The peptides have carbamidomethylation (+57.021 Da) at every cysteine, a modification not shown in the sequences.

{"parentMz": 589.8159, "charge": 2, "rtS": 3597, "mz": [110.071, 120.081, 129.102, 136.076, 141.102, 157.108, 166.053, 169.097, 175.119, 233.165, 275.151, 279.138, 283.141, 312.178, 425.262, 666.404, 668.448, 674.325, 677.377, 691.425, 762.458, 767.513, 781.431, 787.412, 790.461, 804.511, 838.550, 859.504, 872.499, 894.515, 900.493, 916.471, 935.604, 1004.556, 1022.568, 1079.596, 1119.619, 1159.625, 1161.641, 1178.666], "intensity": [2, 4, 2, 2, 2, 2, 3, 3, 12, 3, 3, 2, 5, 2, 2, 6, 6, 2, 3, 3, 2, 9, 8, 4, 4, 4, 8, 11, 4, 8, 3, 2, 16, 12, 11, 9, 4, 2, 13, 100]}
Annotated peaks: y1 = 166.053 | y2 = 279.138 | b5 = 674.325 | b6 = 787.412 | b7 = 900.493 | a7 = 872.499 | imm. Y = 136.076
Peptide: RYQPEIILM(+15.99)
Assignment confidence: 0.65
Observed mass: 1177.617 Da

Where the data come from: Sonication lysis, ultracentrifugation into soluble and membrane fractions, RapiGest, reduction/alkylation, Trypsin/LysC digestion, C18 stage tip; nanoLC C18 150 min gradient on Orbitrap Exploris 480, DDA top10 HCD. Proteolysis: trypsin. The instrument in this experiment was Orbitrap Exploris 480.